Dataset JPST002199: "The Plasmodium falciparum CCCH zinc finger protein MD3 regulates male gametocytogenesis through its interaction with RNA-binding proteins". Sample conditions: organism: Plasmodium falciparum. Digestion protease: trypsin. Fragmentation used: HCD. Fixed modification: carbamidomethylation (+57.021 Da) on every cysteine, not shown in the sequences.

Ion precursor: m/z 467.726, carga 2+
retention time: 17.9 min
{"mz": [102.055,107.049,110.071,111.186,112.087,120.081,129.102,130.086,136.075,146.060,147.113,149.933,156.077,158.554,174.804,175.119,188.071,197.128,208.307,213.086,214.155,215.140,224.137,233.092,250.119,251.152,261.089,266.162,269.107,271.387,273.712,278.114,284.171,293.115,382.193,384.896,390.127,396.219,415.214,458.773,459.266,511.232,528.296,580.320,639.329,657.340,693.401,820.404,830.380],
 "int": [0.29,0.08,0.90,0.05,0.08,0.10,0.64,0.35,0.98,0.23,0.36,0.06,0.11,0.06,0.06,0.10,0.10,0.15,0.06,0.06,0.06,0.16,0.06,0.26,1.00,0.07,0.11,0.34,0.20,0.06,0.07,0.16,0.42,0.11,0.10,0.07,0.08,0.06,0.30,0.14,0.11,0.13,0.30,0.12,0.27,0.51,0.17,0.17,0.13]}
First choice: NYEIMHK
Confidence: very strong
Formula: C41H63N11O12S
Backbone bonds with an ion: 6 of 6
Neutral mass: 933.437 Da
Termini: one end was not made by the enzyme
Assignments: 147.11: y_1, 284.17: y_2, 415.21: y_3, 528.30: y_4, 657.34: y_5, 820.40: y_6, 278.11: b_2, 129.10: y_1-18, 130.09: y_1-17, 266.16: y_2-18, 639.33: y_5-18, 261.09: b_2-17, 390.13: b_3-17, 250.12: a_2, 269.11: MH internal, 293.12: YE internal, 382.19: IMH internal, 511.23: EIMH internal, 102.06: Imm-E, 110.07: Imm-H, 136.08: Imm-Y